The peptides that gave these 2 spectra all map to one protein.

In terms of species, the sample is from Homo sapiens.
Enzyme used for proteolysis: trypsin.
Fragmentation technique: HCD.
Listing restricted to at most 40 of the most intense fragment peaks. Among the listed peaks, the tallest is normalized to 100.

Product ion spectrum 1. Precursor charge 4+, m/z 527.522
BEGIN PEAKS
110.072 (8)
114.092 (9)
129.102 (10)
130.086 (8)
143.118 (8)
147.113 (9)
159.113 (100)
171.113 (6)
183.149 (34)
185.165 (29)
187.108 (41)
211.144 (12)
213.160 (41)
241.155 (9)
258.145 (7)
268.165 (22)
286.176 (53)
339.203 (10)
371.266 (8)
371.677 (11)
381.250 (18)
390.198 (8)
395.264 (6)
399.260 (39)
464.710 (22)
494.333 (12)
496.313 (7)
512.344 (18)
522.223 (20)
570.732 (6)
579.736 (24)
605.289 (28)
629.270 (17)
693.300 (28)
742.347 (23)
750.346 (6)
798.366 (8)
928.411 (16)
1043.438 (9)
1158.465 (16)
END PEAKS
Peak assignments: y_1 147.113 | y_3 390.198 | y_5 605.289 | y_6 742.347 | y_6++ 371.677 | y_8 928.411 | y_8++ 464.710 | y_9 1043.438 | y_9++ 522.223 | y_10 1158.465 | y_10++ 579.736 | y_11++ 629.270 | y_13++ 693.300 | y_15++ 798.366 | b_2 187.108 | b_3 286.176 | b_4 399.260 | b_5 512.344 | y_1-H2O 129.102 | y_1-NH3 130.086 | y_2-H2O 258.145 | y_10-H2O++ 570.732 | b_3-H2O 268.165 | b_4-H2O 381.250 | b_5-H2O 494.333 | a_2 159.113 | a_4 371.266 | internal LG-CO 143.118 | internal LG 171.113 | internal IP-CO 183.149 | internal VL-CO 185.165 | internal IP 211.144 | internal VL 213.160 | internal PLGA 339.203 | H immonium 110.072
Hits:
1. SVVLIPLGAVDDGEHSQNEK [0.99]

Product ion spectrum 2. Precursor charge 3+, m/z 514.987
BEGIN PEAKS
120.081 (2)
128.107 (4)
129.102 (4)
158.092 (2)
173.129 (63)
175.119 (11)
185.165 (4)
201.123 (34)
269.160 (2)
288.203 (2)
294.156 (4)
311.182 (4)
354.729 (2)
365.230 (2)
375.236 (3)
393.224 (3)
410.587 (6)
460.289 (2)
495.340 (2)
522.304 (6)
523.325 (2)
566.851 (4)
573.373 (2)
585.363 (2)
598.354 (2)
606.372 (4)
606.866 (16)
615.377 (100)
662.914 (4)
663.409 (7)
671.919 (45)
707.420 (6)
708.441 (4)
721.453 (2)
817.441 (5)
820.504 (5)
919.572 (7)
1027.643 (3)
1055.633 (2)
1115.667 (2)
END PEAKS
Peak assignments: y_1 175.119 | y_2 288.203 | y_3 375.236 | y_4 522.304 | y_6 707.420 | y_7 820.504 | y_8 919.572 | y_8++ 460.289 | y_10++ 566.851 | y_11++ 615.377 | y_11+++ 410.587 | y_12++ 671.919 | y_13++ 721.453 | b_2 201.123 | y_1-NH3 158.092 | y_10-NH3 1115.667 | y_11-NH3++ 606.866 | y_12-H2O++ 662.914 | y_12-NH3++ 663.409 | b_6-H2O 606.372 | a_2 173.129 | internal PGR 311.182 | F immonium 120.081
Hits:
1. TVIPGRVIGKFSIR [0.99]

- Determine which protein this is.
  Beta-Ala-His dipeptidase (CNDP1, Q96KN2).

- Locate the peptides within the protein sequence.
  TVIPGRVIGKFSIR (363-376), SVVLIPLGAVDDGEHSQNEK (464-483).

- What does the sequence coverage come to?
  Covered residues: 34/507 (7%).